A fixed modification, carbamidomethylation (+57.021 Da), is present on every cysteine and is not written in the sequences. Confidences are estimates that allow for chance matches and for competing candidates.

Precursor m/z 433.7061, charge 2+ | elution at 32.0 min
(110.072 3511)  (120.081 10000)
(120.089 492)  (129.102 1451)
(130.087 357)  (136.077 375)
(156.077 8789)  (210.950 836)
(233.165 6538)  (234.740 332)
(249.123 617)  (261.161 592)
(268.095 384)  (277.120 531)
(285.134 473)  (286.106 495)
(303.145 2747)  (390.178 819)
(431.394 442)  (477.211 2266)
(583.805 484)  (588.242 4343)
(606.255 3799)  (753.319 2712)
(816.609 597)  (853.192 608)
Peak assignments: 156.077 [y1 +H]; 303.145 [y2 +F]; 390.178 [y3 +S]; 477.211 [y4 +S]; 606.255 [y5 +E]; 753.319 [y6 +F]; 261.161 [b2 +LF]; 285.134 [y2-H2O]; 588.242 [y5-H2O]; 233.165 [a2]; 249.123 [int FE-CO]; 277.120 [int FE]; 110.072 [immonium H]; 120.081 [immonium F]
Sequence: LFESSFH - high, 99%
PTMs: none
Bonds covered: 6 of 6

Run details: The sample is from Homo sapiens. Fragmentation = HCD.